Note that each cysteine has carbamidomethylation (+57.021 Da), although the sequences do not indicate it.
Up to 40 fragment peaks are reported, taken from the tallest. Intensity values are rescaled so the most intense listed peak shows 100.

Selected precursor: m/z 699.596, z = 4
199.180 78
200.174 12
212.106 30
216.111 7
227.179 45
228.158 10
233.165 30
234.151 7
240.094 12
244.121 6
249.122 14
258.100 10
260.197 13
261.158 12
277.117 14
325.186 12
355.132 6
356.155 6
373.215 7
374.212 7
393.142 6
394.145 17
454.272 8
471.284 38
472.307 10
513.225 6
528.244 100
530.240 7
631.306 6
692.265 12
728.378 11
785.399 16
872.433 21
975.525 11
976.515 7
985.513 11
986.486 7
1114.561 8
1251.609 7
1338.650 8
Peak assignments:
* 260.197 = y2 +LK
* 728.378 = y6
* 785.399 = y7 +G
* 872.433 = y8 +S
* 985.513 = y9 +L
* 1114.561 = y10 +E
* 1251.609 = y11 +H
* 1338.650 = y12 +S
* 227.179 = b2 +II
* 454.272 = y4-NH3
* 199.180 = a2
* 249.122 = internal FE-CO
* 277.117 = internal FE
* 325.186 = internal PNL
Top candidate: IIIFEQENFQGHSHELSGPCPNLK via the M+1 peak
Reliability: 90%
Monoisotopic mass: 2793.3544 Da | Share of listed intensity explained: 41% | Bonds covered: 9 of 23 | Residues the ladder does not order: I3-H12, P19-N22, L23-K24

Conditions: Sampled organism(s): Mus musculus. Sample conditions: strain: C57BL/6J; material: retina; extract: global proteome (no glycan enrichment). Peptides were generated by digestion with trypsin. Mass spectrometer used: LTQ Orbitrap Velos.